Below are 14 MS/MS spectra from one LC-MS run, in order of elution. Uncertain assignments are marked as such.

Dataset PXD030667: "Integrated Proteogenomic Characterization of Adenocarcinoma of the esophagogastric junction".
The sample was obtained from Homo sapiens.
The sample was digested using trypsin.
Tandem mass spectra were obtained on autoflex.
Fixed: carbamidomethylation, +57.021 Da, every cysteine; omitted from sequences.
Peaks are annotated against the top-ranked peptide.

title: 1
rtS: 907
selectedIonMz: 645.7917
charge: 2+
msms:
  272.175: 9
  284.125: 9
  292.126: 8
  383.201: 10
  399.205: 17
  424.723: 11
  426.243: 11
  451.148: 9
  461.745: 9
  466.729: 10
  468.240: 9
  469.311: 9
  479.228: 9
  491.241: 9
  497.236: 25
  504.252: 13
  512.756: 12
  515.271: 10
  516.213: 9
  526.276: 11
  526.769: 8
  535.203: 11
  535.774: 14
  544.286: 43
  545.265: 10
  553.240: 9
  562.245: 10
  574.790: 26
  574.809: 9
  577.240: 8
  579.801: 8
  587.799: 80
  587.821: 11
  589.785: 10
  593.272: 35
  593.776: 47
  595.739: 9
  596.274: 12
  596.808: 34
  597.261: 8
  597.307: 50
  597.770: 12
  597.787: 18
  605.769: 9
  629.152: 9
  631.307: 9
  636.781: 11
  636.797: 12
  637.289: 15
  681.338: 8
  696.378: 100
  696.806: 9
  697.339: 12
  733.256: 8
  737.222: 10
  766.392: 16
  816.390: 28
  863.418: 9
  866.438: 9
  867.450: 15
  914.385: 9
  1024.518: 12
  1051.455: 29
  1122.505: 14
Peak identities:
y(3) 399.205
y(6) 696.378
y(9) 1051.455
y(10) 1122.505
y(11)(2+) 597.261
y(7)-H3PO4(2+) 383.201
y(8)-H3PO4 866.438
y(10)-H3PO4 1024.518
y(10)-H3PO4(2+) 512.756
y(10)-NH3(2+) 553.240
b(6)-H3PO4 497.236
prec-H3PO4(2+) 596.808
prec-H2O(2+) 636.797
prec-NH3(2+) 637.289
prec-H3PO4(2+) iso1 597.307
Top hit: PAASTS(ph)PSLSHR
ID confidence: 95%
Bond coverage: 5 of 11
Source protein: Microtubule-associated protein 1B (MAP1B, P46821)
Position in protein: 20-31

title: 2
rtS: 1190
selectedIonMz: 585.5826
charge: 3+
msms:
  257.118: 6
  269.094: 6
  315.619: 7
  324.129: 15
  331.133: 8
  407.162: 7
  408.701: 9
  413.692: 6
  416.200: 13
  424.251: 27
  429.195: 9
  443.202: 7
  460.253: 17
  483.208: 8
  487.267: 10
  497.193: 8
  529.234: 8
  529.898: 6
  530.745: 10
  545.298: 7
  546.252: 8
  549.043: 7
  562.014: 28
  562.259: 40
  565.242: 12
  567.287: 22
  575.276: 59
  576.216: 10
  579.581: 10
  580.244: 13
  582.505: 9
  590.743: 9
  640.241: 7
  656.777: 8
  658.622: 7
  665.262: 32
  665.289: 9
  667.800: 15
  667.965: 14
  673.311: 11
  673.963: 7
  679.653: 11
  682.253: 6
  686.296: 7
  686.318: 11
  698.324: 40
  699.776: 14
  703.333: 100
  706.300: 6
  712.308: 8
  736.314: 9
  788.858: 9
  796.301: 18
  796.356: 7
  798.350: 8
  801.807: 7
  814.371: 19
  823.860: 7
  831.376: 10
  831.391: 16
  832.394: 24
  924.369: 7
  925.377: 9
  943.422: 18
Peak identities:
y(4) 460.253
y(5) 575.276
y(6) 703.333
y(7) 831.391
y(7)(2+) 416.200
y(12)(2+) 673.311
b(6) 665.262
b(7) 796.301
b(8) 924.369
b(10)(2+) 590.743
y(7)-NH3 814.371
b(5)-H2O 576.216
b(6)-H3PO4 567.287
b(6)-H2O(2+) 324.129
b(7)-H3PO4 698.324
b(8)-H3PO4(2+) 413.692
prec-H2O(3+) 579.581
Top hit: NKS(ph)PSAMQQQDGLDR
ID confidence: 98%
Bond coverage: 7 of 14
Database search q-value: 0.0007
Source protein: TBC1 domain family member 4 (TBC1D4, O60343)
Position in protein: 785-799

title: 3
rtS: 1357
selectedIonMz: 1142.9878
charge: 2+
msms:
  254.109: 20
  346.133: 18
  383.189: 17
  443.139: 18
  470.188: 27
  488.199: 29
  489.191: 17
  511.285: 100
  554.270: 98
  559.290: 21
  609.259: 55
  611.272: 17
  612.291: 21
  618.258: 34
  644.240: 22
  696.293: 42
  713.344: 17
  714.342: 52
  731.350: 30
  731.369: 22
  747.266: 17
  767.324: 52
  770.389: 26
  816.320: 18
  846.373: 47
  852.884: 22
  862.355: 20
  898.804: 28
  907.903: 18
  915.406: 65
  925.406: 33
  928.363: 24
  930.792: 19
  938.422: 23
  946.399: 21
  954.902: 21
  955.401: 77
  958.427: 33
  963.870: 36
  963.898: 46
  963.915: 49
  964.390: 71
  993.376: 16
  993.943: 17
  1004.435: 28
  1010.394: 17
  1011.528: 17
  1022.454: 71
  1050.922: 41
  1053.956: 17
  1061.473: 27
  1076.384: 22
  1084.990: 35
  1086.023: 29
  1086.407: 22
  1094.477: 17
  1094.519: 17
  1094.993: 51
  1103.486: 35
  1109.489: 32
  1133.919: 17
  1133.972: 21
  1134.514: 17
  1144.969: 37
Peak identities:
y(5) 609.259
y(6) 696.293
y(7) 767.324
y(9) 925.406
y(10) 1022.454
y(11) 1109.489
y(20)(2+) 963.898
y(22)(2+) 1050.922
b(8) 731.350
b(9) 846.373
b(12) 1061.473
y(5)-H3PO4 511.285
y(8)-H3PO4 770.389
y(10)-H2O 1004.435
y(11)-H3PO4 1011.528
y(20)-H2O(2+) 954.902
y(20)-NH3(2+) 955.401
y(21)-H3PO4(2+) 958.427
b(8)-H2O 713.344
prec-H2O(2+) 1133.972
int(PSTSD) 488.199
Top hit: LASSPSTSDGGTDSPGTASPS(ph)PTK
ID confidence: 60%
Competing matches: LASSPSTSDGGTDSPGTASPSPT(ph)K 40%
The peaks do not settle the modification site.
Source protein: BTB/POZ domain-containing protein KCTD3 (KCTD3, Q9Y597)
Position in protein: 773-796

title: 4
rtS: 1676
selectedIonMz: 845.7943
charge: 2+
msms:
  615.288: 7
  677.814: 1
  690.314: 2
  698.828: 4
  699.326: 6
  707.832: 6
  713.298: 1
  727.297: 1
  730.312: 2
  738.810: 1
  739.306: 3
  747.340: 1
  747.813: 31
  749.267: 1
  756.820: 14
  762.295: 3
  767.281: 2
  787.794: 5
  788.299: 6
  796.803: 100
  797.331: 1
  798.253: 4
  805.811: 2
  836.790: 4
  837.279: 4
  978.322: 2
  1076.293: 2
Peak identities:
y(4) 615.288
y(5) 730.312
y(10)(2+) 762.295
b(7) 1076.293
y(5)-NH3 713.298
b(7)-H3PO4 978.322
prec-H3PO4(2+) 796.803
prec-H2O(2+) 836.790
prec-NH3(2+) 837.279
Top hit: S(ph)RS(ph)RS(ph)FDYNYR
ID confidence: 50%
Competing matches: something unlisted 50%

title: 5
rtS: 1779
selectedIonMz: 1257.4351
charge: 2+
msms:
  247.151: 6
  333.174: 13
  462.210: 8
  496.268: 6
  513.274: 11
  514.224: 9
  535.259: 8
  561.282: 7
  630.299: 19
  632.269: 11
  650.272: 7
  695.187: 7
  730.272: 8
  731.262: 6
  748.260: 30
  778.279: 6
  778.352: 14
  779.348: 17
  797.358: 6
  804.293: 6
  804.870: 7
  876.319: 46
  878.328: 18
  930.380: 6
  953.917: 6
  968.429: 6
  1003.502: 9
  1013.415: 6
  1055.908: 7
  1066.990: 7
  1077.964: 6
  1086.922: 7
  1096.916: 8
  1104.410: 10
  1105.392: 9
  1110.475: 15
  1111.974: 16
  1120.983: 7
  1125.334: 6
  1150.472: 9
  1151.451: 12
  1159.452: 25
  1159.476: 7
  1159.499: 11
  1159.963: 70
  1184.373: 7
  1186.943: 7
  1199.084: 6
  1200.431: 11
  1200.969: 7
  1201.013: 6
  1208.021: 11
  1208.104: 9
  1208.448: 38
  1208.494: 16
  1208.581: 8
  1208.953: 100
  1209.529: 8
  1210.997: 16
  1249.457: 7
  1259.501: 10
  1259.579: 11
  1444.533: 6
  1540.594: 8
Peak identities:
y(3) 333.174
y(5) 561.282
y(9) 1125.334
b(6) 748.260
b(7) 876.319
b(20)(2+) 1184.373
y(6)-H3PO4 630.299
b(5)-H3PO4 535.259
prec-H3PO4(2+) 1208.448
int(PPFGD) 514.224
prec-H3PO4(2+) iso1 1208.953
Top hit: AHS(ph)EKDQPPFGDS(ph)DDS(ph)VEADK
ID confidence: 80%
Competing matches: something unlisted 20%

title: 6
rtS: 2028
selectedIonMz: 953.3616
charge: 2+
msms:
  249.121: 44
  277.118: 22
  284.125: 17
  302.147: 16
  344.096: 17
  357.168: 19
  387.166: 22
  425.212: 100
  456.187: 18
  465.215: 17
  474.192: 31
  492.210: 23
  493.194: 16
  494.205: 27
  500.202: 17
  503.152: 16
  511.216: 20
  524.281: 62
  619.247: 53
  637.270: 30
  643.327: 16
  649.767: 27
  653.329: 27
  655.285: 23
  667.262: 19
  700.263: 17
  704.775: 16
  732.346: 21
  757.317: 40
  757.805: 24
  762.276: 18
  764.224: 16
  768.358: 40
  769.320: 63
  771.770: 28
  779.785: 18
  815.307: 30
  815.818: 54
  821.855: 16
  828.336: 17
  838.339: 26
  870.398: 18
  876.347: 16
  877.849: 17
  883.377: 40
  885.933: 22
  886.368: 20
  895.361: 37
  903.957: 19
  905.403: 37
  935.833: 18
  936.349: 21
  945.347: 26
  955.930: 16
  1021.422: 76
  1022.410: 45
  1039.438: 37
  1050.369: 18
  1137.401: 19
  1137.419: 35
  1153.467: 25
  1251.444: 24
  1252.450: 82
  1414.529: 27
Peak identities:
y(3) 425.212
y(4) 524.281
y(5) 653.329
y(6) 768.358
y(7) 883.377
y(8) 1050.369
y(9) 1137.401
y(10) 1251.444
y(11) 1414.529
y(13)(2+) 779.785
y(14)(2+) 815.307
b(2) 277.118
b(5) 492.210
b(6) 655.285
b(7) 769.320
y(9)-H3PO4 1039.438
y(10)-H3PO4 1153.467
b(4)-H2O 387.166
b(5)-H2O 474.192
b(6)-H2O 637.270
b(8)-H2O 838.339
a(2) 249.121
Top hit: EFAGSYNSS(ph)DDEVYSR
ID confidence: 90%
Competing matches: EFAGSYNS(ph)SDDEVYSR 10%
The peaks do not settle the modification site.
Bond coverage: 11 of 15
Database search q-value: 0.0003
Source protein: TBC1 domain family member 9 (TBC1D9, Q6ZT07)
Position in protein: 411-426

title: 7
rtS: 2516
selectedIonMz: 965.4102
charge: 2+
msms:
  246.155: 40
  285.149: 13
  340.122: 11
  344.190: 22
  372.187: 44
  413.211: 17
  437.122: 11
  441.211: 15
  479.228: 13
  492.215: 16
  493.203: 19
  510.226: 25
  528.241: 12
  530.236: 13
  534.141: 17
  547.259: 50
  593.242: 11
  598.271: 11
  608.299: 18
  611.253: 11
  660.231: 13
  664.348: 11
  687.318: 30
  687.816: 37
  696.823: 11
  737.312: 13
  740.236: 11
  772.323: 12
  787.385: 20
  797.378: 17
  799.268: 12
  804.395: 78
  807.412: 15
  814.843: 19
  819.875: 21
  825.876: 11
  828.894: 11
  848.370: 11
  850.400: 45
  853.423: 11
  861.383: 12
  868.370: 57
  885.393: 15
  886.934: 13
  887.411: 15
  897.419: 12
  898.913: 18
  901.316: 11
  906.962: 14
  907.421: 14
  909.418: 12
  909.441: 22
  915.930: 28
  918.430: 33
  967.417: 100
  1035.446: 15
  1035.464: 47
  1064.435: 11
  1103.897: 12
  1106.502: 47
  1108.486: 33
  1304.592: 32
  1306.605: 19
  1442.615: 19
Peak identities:
y(2) 246.155
y(4) 547.259
y(7) 804.395
y(9) 1035.464
y(10) 1106.502
y(12) 1304.592
b(3) 285.149
b(4) 372.187
y(4)-NH3 530.236
y(13)-H3PO4(2+) 687.318
b(5)-H2O 441.211
b(6)-H3PO4 528.241
b(9)-H3PO4 797.378
a(4) 344.190
y(13)-H3PO4(2+) iso1 687.816
Top hit: AVNSSS(ph)PTAACSGLWDAR
ID confidence: 80%
Competing matches: AVNSS(ph)SPTAACSGLWDAR 10%
The peaks do not settle the modification site.
Source protein: Mitoguardin 2 (MIGA2, Q7L4E1)
Position in protein: 143-160

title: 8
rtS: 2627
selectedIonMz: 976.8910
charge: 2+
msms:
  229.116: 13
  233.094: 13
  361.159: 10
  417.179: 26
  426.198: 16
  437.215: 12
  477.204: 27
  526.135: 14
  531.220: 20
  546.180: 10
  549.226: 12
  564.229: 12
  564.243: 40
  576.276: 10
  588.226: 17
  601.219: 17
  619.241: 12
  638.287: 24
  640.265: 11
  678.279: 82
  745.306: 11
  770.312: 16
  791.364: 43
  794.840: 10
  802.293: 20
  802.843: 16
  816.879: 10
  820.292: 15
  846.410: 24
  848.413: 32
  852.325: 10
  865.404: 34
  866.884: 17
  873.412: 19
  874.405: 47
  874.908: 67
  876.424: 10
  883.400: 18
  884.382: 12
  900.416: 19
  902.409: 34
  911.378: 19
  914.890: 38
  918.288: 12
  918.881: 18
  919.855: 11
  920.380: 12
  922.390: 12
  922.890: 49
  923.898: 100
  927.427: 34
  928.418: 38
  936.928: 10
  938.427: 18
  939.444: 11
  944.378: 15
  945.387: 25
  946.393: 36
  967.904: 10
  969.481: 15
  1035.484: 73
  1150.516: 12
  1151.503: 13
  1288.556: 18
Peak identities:
y(4) 477.204
y(5) 564.243
y(6) 678.279
y(7) 791.364
y(8) 938.427
y(9) 1035.484
y(10) 1150.516
b(2) 233.094
b(5) 549.226
b(8) 918.288
y(15)-NH3(2+) 852.325
b(4)-H2O 417.179
b(5)-H2O 531.220
b(6)-NH3 619.241
Top hit: TMTTNSS(ph)DPFLNSGTYH
ID confidence: 60%
Competing matches: TMTTNS(ph)SDPFLNSGTYH 35%
The peaks do not settle the modification site.
Source protein: Transcriptional coactivator YAP1 (YAP1, P46937)
Position in protein: 376-392

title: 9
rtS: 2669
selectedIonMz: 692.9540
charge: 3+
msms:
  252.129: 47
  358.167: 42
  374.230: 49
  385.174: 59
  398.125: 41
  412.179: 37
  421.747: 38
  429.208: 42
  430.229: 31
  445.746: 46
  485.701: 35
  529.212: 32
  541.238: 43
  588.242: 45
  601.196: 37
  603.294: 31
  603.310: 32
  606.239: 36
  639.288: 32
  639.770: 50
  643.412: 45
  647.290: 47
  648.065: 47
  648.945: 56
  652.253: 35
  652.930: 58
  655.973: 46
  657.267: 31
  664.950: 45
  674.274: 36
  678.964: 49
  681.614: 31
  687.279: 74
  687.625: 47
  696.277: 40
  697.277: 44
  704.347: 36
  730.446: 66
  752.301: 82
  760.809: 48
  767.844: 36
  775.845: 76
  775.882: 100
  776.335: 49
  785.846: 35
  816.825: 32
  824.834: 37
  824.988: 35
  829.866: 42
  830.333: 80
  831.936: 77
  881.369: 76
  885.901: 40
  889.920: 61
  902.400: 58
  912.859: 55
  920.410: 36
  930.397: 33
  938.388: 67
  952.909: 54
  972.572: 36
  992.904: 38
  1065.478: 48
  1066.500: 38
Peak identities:
y(5) 603.294
y(6) 704.347
y(11)(2+) 696.277
y(12)(2+) 760.809
y(13)(2+) 824.834
y(14)(2+) 881.369
y(15)(2+) 938.388
b(4) 429.208
y(8)-H3PO4 902.400
y(9)-H3PO4 1065.478
y(11)-H3PO4(2+) 647.290
y(12)-NH3(2+) 752.301
y(13)-H3PO4(2+) 775.845
b(4)-NH3 412.179
prec-NH3(3+) 687.279
Top hit: SNNLQEDIYS(ph)ETSGHFR
ID confidence: 80%
Competing matches: SNNLQEDIY(ph)SETSGHFR 15%; SNNLQEDIYSET(ph)SGHFR 5%
The peaks do not settle the modification site.
Source protein: Annexin A10 (ANXA10, Q9UJ72)
Position in protein: 136-152

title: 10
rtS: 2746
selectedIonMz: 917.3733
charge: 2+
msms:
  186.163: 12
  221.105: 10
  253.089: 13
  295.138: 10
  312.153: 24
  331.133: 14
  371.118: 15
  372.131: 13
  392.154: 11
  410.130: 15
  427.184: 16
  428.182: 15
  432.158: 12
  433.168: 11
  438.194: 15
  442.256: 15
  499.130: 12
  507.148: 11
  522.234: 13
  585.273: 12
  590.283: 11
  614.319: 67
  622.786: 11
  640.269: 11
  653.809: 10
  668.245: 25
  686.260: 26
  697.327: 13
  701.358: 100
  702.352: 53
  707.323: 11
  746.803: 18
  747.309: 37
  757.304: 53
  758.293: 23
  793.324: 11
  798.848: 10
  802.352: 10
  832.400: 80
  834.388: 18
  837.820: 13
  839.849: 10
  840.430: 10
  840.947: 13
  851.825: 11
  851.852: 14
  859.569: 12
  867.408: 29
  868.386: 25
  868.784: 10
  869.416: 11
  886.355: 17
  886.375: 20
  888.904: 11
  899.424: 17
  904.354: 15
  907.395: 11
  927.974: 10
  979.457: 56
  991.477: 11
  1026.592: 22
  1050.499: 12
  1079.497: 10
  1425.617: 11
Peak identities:
y(5) 614.319
y(6) 701.358
y(7) 832.400
y(8) 979.457
y(9) 1050.499
b(3) 410.130
b(3)-H3PO4 312.153
b(4)-H3PO4 427.184
b(4)-H2O 507.148
b(7)-H3PO4 686.260
b(8)-H3PO4 757.304
b(9)-H3PO4 904.354
a(2) 253.089
prec-H3PO4(2+) 868.386
Top hit: S(ph)LEDGSDAFMSPQDVR
ID confidence: 90%
Bond coverage: 6 of 15
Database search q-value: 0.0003
Source protein: Large neutral amino acids transporter small subunit 3 (SLC43A1, O75387)
Position in protein: 267-282

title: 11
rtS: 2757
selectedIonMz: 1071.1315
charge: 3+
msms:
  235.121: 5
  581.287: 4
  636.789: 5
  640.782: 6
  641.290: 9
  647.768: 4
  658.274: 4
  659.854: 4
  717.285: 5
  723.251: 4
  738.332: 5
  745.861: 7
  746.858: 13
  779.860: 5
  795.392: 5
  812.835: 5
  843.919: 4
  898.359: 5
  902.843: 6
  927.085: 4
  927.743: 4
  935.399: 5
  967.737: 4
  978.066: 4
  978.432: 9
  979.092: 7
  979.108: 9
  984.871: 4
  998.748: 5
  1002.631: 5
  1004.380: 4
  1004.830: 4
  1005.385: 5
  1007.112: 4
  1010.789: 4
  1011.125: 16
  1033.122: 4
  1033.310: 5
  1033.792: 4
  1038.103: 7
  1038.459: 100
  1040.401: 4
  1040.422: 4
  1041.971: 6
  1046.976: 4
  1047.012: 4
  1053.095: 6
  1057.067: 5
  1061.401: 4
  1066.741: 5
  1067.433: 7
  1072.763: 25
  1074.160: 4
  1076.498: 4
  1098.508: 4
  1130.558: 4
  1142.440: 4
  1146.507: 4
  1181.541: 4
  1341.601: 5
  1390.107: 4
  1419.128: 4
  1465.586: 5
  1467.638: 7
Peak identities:
y(12)(2+) 640.782
y(14)(2+) 745.861
y(15)(2+) 795.392
y(16)(2+) 843.919
y(25)(2+) 1341.601
y(26)(2+) 1390.107
y(28)(3+) 978.432
y(29)(3+) 1010.789
y(10)-NH3 1067.433
prec-H3PO4(3+) 1038.459
Top hit: T(ph)PPGPPPPDDDEDDPVPLPVSGDKEEDAPH
ID confidence: 60%
Competing matches: something unlisted 40%

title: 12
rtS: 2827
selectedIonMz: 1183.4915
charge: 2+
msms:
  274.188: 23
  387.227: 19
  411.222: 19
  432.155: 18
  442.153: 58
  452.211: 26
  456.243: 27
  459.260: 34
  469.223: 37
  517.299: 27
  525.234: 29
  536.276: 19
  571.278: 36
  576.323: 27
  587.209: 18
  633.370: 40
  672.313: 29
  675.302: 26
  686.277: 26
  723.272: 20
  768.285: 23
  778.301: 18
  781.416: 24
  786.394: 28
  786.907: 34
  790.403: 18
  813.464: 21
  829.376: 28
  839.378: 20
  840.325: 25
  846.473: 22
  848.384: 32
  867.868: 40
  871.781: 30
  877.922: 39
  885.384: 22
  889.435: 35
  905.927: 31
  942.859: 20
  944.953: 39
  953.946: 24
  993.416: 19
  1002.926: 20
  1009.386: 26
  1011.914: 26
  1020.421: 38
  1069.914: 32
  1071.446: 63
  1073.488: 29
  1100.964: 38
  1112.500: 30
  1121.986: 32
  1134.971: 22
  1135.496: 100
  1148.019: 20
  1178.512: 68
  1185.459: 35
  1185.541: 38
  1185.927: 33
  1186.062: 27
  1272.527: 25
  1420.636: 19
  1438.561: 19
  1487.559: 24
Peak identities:
y(5) 517.299
y(8) 790.403
y(19)(2+) 1011.914
b(4) 456.243
b(5) 571.278
b(6) 672.313
y(19)-H2O(2+) 1002.926
Top hit: DNLLDTYSADQGDS(ph)SEGGTLAR isolated at M+1
ID confidence: 30%
Competing matches: something unlisted 70%

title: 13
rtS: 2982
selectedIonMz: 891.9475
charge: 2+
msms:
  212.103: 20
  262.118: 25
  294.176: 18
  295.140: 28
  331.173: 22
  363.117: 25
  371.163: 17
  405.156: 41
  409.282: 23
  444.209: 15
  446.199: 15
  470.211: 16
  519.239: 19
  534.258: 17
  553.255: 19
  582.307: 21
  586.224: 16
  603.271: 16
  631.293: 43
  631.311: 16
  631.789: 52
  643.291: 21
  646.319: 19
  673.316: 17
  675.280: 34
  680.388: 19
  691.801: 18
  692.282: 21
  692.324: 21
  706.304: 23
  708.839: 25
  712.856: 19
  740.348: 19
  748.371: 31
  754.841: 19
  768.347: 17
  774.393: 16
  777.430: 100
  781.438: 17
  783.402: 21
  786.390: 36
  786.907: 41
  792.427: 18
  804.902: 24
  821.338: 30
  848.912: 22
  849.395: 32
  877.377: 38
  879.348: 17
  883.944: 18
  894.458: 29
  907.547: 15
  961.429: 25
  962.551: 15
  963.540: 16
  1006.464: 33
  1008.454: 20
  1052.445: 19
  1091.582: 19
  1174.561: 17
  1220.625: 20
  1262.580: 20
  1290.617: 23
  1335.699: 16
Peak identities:
y(5) 680.388
y(6) 777.430
y(8) 962.551
y(9) 1091.582
y(10) 1220.625
y(12)(2+) 712.856
y(13)(2+) 786.390
b(2) 212.103
b(7) 821.338
b(9) 1006.464
b(6)-NH3 675.280
a(3) 331.173
int(PCF) 405.156
int(EEGK) 444.209
Top hit: PNFGFEEGKPCFIIK
ID confidence: 99%
Bond coverage: 7 of 14
Source protein: Potassium-transporting ATPase subunit beta (ATP4B, P51164)
Position in protein: 168-182

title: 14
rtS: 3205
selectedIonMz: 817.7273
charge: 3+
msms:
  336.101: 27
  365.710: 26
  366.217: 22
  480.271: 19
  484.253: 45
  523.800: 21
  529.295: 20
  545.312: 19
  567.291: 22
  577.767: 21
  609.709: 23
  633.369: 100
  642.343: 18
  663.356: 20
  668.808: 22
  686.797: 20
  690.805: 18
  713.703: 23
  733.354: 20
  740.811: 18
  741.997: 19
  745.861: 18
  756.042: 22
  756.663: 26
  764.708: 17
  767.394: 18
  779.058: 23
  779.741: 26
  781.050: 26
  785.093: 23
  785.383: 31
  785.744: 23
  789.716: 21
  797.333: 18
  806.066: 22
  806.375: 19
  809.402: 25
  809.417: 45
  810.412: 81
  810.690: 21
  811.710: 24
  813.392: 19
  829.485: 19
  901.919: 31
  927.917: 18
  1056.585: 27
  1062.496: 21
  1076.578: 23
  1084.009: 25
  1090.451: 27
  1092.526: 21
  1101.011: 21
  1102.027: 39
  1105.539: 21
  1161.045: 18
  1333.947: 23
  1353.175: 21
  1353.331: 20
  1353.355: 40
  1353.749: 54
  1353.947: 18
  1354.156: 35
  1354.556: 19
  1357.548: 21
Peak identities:
y(4) 484.253
y(7) 809.417
y(9) 1090.451
y(21)(2+) 1101.011
b(6) 633.369
b(7)(2+) 365.710
b(8) 829.485
b(18)(2+) 927.917
y(21)-NH3(2+) 1092.526
b(11)-H2O 1056.585
b(16)-NH3(2+) 813.392
prec-H2O(3+) 811.710
Top hit: HIPTALPVSGTLSSS(ph)NPDLLQSH
ID confidence: 20%
Competing matches: HIPTALPVSGTLS(ph)SSNPDLLQSH 10%; HIPTALPVSGTLSS(ph)SNPDLLQSH 5%; something unlisted 65%
The peaks do not settle the modification site.